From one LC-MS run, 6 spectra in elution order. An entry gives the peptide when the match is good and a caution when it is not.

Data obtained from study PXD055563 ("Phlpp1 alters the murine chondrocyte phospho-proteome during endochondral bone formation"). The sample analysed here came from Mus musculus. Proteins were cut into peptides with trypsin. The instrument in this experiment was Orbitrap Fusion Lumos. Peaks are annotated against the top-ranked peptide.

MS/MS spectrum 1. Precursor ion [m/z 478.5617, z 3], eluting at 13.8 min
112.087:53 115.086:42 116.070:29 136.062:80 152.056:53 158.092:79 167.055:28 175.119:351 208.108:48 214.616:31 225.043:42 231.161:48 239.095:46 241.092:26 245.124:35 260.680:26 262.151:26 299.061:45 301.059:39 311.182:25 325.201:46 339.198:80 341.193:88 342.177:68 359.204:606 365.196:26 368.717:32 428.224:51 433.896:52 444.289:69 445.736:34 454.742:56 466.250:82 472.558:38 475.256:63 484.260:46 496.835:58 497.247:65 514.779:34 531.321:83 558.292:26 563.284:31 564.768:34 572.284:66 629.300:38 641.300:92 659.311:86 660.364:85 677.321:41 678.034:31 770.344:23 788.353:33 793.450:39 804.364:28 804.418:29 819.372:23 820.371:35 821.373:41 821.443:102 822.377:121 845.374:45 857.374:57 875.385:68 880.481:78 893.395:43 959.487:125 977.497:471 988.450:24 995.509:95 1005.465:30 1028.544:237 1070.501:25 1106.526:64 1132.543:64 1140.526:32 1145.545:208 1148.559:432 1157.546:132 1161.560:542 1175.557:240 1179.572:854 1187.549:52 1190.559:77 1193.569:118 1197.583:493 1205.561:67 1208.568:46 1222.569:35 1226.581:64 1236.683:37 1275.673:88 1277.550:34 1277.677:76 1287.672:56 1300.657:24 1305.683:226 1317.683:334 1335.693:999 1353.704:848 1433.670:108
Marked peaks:
- 359.204: y3
- 977.497: b7-H3PO4
- 175.119: y1
- 1433.670: precursor
- 821.443: b5
- 341.193: y3-H2O
- 659.311: y7-H3PO4
- 660.364: b3-NH3
- 531.321: b2-NH3
- 339.198: b3²⁺
- 158.092: y1-NH3
- 875.385: y9-H3PO4
- 342.177: y3-NH3
- 572.284: y6-H3PO4
- 454.742: b6²⁺
- 112.087: immonium R-NH3
- 428.224: y4-H3PO4
- 231.161: b1²⁺
- 793.450: a5
- 472.558: precursor-H2O³⁺
- 245.124: y2-NH3
- 445.736: b6-H2O²⁺
- 788.353: y8-H3PO4
- 214.616: y4-H3PO4²⁺
- 804.418: b5-NH3
- 262.151: y2
Ranking:
1. [TMTpro]-RSESGSS[Phospho]PSR [0.98]
Matched intensity: 25%

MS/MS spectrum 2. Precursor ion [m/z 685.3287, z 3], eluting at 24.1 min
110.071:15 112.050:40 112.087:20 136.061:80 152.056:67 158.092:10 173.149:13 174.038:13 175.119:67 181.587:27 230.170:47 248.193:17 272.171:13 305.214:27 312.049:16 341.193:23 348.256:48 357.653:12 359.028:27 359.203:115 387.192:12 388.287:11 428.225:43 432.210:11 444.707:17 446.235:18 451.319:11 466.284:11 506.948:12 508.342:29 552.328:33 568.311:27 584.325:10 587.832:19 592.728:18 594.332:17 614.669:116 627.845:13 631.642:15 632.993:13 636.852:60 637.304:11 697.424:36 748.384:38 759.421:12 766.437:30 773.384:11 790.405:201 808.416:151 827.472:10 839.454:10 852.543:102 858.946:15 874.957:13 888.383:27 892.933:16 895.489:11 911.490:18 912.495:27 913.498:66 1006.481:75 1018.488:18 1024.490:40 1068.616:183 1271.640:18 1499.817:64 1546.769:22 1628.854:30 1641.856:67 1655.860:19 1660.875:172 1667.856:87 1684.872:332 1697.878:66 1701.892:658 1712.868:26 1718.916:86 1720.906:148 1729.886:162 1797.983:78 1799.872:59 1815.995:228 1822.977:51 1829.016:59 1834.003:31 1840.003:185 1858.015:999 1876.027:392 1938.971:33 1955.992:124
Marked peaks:
- 1068.616: b4
- 359.203: y3
- 852.543: b2
- 175.119: y1
- 428.225: y4-H3PO4
- 888.383: y7-H3PO4
- 305.214: cleaved tag
- 341.193: y3-H2O
- 112.087: immonium R-NH3
- 594.332: b5-H2O²⁺
- 110.071: immonium H
- 584.325: y5-H3PO4
- 158.092: y1-NH3
Ranking:
1. [TMTpro]-K[TMTpro]DTDHS[Phospho]RS[Phospho]PSR [0.60]
2. [TMTpro]-K[TMTpro]DT[Phospho]DHSRS[Phospho]PSR [0.25]

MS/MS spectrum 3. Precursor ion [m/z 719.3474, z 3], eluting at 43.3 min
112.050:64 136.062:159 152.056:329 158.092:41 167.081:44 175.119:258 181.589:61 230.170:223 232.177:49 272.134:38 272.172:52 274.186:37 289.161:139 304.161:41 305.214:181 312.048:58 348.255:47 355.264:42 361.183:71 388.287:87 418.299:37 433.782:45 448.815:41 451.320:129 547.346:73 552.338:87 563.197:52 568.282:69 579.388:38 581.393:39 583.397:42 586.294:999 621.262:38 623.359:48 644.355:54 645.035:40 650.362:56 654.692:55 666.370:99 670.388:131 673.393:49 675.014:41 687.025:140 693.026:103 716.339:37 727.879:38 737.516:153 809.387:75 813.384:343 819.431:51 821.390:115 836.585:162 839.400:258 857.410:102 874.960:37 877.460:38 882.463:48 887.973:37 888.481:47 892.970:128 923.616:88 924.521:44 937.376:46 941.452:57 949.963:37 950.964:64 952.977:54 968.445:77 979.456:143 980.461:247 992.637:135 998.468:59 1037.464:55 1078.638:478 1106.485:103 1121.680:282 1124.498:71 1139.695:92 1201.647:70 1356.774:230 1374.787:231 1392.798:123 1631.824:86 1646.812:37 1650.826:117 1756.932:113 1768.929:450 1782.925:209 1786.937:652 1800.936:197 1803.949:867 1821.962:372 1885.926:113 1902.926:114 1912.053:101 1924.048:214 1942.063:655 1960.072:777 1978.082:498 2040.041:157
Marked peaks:
- 586.294: y5
- 1121.680: b5-H3PO4
- 175.119: y1
- 839.400: y8-H3PO4
- 305.214: cleaved tag
- 836.585: b2
- 737.516: b1
- 992.637: b4-H3PO4
- 923.616: b3
- 968.445: y9-H3PO4
- 361.183: y3
- 1201.647: b5-H2O
- 568.282: y5-H2O
- 937.376: y8
- 304.161: y2
- 158.092: y1-NH3
Ranking:
1. [TMTpro]-K[TMTpro]VSS[Phospho]EPSS[Phospho]PQGER [0.80]
2. [TMTpro]-K[TMTpro]VSS[Phospho]EPS[Phospho]SPQGER [0.15]

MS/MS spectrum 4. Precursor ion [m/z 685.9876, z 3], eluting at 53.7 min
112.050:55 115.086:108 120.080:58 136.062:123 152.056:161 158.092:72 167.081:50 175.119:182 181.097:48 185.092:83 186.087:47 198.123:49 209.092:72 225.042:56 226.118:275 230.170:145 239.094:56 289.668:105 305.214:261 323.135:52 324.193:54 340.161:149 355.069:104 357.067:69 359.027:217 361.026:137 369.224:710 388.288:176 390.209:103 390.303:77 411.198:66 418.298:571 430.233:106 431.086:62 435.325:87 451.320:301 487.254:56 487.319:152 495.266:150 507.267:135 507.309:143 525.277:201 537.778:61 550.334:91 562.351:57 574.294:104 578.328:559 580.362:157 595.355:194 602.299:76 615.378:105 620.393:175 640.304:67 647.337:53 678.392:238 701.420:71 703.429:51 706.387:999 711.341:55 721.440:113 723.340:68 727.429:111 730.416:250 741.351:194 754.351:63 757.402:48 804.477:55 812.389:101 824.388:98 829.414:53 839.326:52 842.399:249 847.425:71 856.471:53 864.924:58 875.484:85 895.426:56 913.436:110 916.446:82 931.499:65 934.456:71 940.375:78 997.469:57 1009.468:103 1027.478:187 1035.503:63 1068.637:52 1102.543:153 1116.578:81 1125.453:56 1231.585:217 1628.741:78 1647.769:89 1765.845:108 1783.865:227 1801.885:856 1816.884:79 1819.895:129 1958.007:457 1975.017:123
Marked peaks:
- 706.387: b3
- 369.224: y3
- 418.298: b1
- 578.328: b2
- 305.214: cleaved tag
- 842.399: y8-H3PO4
- 678.392: a3
- 1783.865: b14-H3PO4
- 525.277: y5-H3PO4
- 741.351: y7-H3PO4
- 1027.478: y10-H3PO4
- 175.119: y1
- 340.161: PQN internal
- 913.436: y9-H3PO4
- 550.334: a2
- 1116.578: b7
- 940.375: y8
- 390.303: a1
- 158.092: y1-NH3
- 640.304: y6-H3PO4
- 411.198: PQNA internal
- 931.499: b5
- 1125.453: y10
- 839.326: y7
Ranking:
1. [TMTpro]-LC[Carbamidomethyl]QPQNATTDSS[Phospho]PPR [0.85]
2. [TMTpro]-LC[Carbamidomethyl]QPQNATTDS[Phospho]SPPR [0.15]
Matched intensity: 39%

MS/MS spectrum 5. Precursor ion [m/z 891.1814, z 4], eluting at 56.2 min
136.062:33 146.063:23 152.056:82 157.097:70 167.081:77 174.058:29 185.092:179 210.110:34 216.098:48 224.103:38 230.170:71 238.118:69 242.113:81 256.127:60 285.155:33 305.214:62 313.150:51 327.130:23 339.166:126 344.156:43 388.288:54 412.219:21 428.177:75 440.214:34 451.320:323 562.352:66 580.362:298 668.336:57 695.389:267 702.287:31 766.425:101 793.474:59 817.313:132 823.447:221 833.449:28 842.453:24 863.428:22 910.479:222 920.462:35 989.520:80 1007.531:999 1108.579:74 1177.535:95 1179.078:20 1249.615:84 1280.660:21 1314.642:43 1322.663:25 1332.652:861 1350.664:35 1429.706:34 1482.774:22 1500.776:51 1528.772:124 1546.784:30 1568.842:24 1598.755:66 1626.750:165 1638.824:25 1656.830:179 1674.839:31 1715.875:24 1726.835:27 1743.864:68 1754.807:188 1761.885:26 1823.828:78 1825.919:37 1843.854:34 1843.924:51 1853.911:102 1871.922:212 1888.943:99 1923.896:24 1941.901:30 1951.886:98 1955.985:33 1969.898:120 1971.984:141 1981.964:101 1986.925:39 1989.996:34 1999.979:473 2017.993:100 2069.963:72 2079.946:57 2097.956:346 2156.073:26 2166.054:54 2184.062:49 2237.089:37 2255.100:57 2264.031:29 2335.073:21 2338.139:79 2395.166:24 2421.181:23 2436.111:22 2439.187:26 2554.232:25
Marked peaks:
- 1007.531: y7
- 1332.652: b9-H3PO4
- 1999.979: b15-H3PO4
- 2097.956: b15
- 451.320: y1
- 580.362: y2
- 695.389: y3
- 910.479: y6
- 823.447: y5
- 1871.922: b14-H3PO4
- 1754.807: b12
- 185.092: PS internal
- 1656.830: b12-H3PO4
- 1626.750: b11
- 817.313: b7
- 1528.772: b11-H3PO4
- 1969.898: b14
- 766.425: y4
- 2017.993: y17-NH3
- 1951.886: b14-H2O
- 1249.615: b8
- 242.113: PSG internal
- 989.520: y7-H2O
- 1823.828: b13-H2O
- 167.081: PS-H2O internal
- 428.177: PSGAD internal
- 1108.579: y8
- 2069.963: a15
- 157.097: PS-CO internal
- 238.118: PSA-H2O internal
- 1743.864: b13-H3PO4
- 562.352: y2-H2O
- 1598.755: a11
- 305.214: cleaved tag
- 256.127: PSA internal
- 2255.100: b18-H3PO4
- 668.336: PVQSQQ internal
- 2079.946: b15-H2O
- 313.150: QPS internal
- 2184.062: b17-H3PO4
- 216.098: QS internal
- 344.156: QSQ internal
- 224.103: PSG-H2O internal
- 1350.664: y11-NH3
- 1429.706: b10-H3PO4
- 702.287: b6
- 1941.901: a14
- 2264.031: b17-H2O
- 174.058: b1
- 2554.232: b21-H3PO4
- 146.063: a1
- 2436.111: b19-H2O
- 2335.073: b18-H2O
- 412.219: PVQS internal
- 1280.660: y10
Ranking:
1. [Acetyl]-MEEGGRDK[TMTpro]T[Phospho]PVQSQQPSATTPSGADEK[TMTpro] [0.95]
Matched intensity: 78%

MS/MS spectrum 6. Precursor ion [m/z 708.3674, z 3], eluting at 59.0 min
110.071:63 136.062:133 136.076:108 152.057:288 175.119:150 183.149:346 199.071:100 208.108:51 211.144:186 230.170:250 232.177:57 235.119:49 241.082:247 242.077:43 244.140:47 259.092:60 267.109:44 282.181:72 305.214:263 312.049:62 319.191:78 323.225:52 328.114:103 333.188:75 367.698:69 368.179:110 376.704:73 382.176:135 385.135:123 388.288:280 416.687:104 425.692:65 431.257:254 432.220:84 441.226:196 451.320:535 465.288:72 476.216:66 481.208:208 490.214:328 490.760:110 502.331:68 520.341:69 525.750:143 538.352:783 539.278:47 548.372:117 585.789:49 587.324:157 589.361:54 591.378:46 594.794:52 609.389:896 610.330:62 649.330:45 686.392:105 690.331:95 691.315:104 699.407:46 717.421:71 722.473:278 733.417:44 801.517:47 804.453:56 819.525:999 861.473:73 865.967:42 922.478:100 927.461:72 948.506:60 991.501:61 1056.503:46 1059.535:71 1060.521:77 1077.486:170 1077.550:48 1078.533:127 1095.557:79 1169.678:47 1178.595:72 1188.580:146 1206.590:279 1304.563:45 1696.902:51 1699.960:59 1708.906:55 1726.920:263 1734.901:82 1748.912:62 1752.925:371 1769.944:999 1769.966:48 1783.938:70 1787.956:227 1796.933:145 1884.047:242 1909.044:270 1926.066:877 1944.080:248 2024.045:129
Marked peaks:
- 819.525: y5
- 609.389: y3
- 538.352: y2
- 451.320: y1
- 1206.590: b9-H3PO4
- 722.473: y4
- 305.214: cleaved tag
- 241.082: b2-H2O
- 1078.533: b8-H3PO4
- 385.135: b4-H2O
- 328.114: b3-H2O
- 922.478: b6
- 465.288: y6-H2O²⁺
- 282.181: PLA internal
- 520.341: y2-H2O
- 991.501: b7-H3PO4
- 259.092: b2
- 801.517: y5-H2O
- 591.378: y3-H2O
- 1304.563: b9
Ranking:
1. [Acetyl]-SESGSK[TMTpro]S[Phospho]SQPLASK[TMTpro] [0.55]
2. [Acetyl]-SESGSK[TMTpro]SS[Phospho]QPLASK[TMTpro] [0.25]
3. [Acetyl]-SES[Phospho]GSK[TMTpro]SSQPLASK[TMTpro] [0.10]